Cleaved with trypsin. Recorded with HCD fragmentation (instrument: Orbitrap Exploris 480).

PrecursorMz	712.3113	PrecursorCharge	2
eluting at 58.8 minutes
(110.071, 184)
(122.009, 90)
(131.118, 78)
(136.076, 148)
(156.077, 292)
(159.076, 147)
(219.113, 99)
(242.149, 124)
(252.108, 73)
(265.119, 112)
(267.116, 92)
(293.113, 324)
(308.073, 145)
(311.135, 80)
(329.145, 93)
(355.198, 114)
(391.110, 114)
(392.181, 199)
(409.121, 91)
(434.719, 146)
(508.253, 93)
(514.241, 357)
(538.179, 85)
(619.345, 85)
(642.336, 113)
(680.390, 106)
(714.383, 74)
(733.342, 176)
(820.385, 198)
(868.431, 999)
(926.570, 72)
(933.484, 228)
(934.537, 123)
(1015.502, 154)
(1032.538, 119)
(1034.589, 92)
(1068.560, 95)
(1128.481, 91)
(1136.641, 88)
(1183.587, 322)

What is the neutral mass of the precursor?
1422.608 Da, the result of (m/z minus 1.00728) times 2.

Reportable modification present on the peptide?
Yes, the peptide is modified: methylthio (MMTS) blocking on C3.

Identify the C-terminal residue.
Residue: histidine (H).

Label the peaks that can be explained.
- imm H, 110.071
- y1, 156.077
- b2, 159.076
- b3, 308.073
- int(PEK), 355.198
- b4-H2O, 391.110
- b4, 409.121
- y7++, 434.719
- y8++, 508.253
- y4, 514.241
- b5-H2O, 538.179
- y5, 642.336
- y7, 868.431
- y8, 1015.502

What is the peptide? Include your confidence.
TGC[+45.9877]TFPEKPNFH - very high

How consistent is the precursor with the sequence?
+1.4 ppm, based on a calculated m/z of 712.3103.